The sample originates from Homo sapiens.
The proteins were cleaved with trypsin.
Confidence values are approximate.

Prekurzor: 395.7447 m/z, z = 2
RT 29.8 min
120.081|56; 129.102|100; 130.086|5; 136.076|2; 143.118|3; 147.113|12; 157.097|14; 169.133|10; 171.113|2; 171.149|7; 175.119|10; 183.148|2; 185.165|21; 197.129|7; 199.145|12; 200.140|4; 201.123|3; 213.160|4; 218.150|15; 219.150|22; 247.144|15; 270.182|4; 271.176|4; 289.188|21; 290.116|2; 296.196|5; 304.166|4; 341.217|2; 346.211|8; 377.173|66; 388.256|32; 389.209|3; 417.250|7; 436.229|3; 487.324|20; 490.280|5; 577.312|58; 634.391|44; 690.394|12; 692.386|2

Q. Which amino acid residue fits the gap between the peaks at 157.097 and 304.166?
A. Gap: 147.069 | Match: phenylalanine (F) | Residue mass: 147.068

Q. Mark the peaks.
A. 120.081 [imm(F)], 129.102 [a2], 130.086 [y1-NH3], 143.118 [VA-CO internal], 147.113 [y1], 157.097 [b2], 171.113 [VA internal], 171.149 [VV-CO internal], 199.145 [VV internal], 200.140 [y2-H2O], 201.123 [y2-NH3], 218.150 [y2], 219.150 [VF-CO internal], 247.144 [VF internal], 270.182 [VVA internal], 271.176 [y3-H2O], 289.188 [y3], 304.166 [b3], 341.217 [VVAA internal], 346.211 [VFV internal], 388.256 [y4], 417.250 [FVVA internal], 487.324 [y5], 634.391 [y6]

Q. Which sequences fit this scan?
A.
* GVFVVAAK	confident, 99%

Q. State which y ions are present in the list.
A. y1, y2, y3, y4, y5 and y6.